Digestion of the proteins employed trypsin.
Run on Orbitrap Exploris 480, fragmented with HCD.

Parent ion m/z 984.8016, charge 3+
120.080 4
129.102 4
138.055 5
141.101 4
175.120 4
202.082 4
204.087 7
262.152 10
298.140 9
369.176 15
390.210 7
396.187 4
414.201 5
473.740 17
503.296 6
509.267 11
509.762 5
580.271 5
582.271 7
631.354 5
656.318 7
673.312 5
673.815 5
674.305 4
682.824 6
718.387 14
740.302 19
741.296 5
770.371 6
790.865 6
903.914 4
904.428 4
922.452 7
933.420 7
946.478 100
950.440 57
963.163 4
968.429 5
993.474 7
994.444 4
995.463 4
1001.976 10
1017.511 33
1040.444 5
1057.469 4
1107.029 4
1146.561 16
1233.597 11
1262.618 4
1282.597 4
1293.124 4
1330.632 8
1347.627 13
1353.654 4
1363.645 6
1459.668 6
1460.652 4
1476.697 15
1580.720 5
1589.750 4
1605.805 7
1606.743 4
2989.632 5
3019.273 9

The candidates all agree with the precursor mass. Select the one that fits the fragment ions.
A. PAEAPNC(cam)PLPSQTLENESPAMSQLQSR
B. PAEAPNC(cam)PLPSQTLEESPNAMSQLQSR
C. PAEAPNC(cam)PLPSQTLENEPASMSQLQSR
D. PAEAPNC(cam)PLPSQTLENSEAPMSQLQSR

Candidate D.

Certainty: confident, 99%
Assignments:
141.10: a2
175.12: y1
202.08: int. NS
262.15: y2
298.14: b3
369.18: b4
390.21: y3
414.20: int. PSQT
473.74: y8^2
503.30: y4
509.27: y9^2
580.27: b6
582.27: int. PNC(cam)PL
631.35: y5
718.39: y6
740.30: b7
933.42: b9-NH3
946.48: y8
950.44: b9
993.47: y18-NH3^2
1001.98: y18^2
1017.51: y9
1107.03: y20^2
1146.56: y10
1233.60: y11
1330.63: y12-NH3
1347.63: y12
1363.65: b13
1459.67: b14-NH3
1476.70: b14
1589.75: y14